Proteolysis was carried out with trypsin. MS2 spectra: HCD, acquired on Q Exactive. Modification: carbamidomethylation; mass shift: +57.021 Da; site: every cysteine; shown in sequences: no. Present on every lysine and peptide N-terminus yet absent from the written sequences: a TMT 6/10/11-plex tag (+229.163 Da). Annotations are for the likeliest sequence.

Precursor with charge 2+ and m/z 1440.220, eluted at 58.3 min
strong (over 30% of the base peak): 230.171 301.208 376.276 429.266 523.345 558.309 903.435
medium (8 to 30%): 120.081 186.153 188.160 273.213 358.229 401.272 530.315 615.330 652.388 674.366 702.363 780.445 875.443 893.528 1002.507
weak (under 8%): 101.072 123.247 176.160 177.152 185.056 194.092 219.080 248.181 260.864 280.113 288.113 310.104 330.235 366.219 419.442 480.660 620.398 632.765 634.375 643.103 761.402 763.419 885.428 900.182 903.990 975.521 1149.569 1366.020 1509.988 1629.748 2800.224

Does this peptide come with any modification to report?
No reportable modification.

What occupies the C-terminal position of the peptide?
K = lysine.

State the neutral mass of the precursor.
2878.425 Da [(m/z − 1.00728) × 2].

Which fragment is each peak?
ion	m/z
y1	376.28
y2	523.35
y3	652.39
y4	780.45
y5	893.53
b1	301.21
b2	358.23
b3	429.27
b4	558.31
b5	615.33
b6	702.36
b8	903.44
b9	1002.51
b10	1149.57
b14	1629.75
y3-H2O	634.38
y4-NH3	763.42
b8-H2O	885.43
a1	273.21
a2	330.24
a3	401.27
a4	530.32
a6	674.37
a8	875.44
internal SM	219.08
immonium Q	101.07
immonium F	120.08
whole tag	230.17

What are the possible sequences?
AGAEGSSNVFSMFDQTQIQEFK (confidence 0.99)